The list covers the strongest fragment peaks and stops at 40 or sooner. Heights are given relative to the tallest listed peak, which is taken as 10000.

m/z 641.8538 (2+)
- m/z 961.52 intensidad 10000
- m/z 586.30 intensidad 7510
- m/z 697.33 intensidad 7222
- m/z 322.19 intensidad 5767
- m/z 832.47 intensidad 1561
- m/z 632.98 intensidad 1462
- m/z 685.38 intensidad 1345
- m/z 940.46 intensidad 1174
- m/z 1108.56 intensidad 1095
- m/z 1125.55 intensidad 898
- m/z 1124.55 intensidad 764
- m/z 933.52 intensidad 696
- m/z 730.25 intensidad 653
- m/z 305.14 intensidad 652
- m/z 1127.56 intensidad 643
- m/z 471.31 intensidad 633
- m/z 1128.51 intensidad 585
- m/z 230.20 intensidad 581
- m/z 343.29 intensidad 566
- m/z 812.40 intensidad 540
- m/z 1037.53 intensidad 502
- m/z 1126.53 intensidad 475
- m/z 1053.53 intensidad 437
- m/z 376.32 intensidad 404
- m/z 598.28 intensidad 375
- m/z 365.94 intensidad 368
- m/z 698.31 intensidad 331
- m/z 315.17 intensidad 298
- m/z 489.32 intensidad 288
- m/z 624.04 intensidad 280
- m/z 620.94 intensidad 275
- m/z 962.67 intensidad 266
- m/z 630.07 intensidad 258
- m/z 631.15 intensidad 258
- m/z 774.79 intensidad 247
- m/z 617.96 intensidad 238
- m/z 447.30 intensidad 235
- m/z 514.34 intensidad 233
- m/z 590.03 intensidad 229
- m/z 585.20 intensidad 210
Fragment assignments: 322.19 y(2)+ +FR | 598.28 y(4)+ +FE | 697.33 y(5)+ +V | 812.40 y(6)+ +D | 940.46 y(7)+ +Q | 343.29 b(1)+ +[+229.1629]-L | 471.31 b(2)+ +Q | 586.30 b(3)+ +D | 685.38 b(4)+ +V | 832.47 b(5)+ +F | 961.52 b(6)+ +E | 1108.56 b(7)+ +F | 305.14 y(2)-NH3+ | 315.17 a(1)+ | 933.52 a(6)+ | 632.98 prec-H2O++ | 698.31 y(5)+ 13C | 962.67 b(6)+ 13C
Top hit: [+229.1629]-LQDVFEFR
ID confidence: high
Molecular formula: C57[13C]4H92N13[15N]O16 | Calculated mass: 1281.6920 Da | Share of listed intensity explained: 82% | Backbone bonds with an ion: 7 of 7 | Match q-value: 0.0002 | Source protein: Bromodomain-containing protein 2 (BRD2, P25440) | Measured neutral mass: 1281.693 Da | Order taken from the database: none

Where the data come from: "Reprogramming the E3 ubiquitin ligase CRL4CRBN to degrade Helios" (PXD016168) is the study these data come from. The material is from Homo sapiens. Recorded for this sample: run type: fraction series; strain: Jurkat; material: cells; health: T-cell acute lymphoblastic leukemia cell line; time: 4 hours; tmt channels: vehicle (DMSO) x3, ALV1 1 µM, ALV2 1 µM; fraction: 5. Protease used: trypsin. The peptide ions were fragmented by CID; the mass spectrometer was Orbitrap Fusion Lumos. Expect fragment mass errors of up to 0.5 m/z.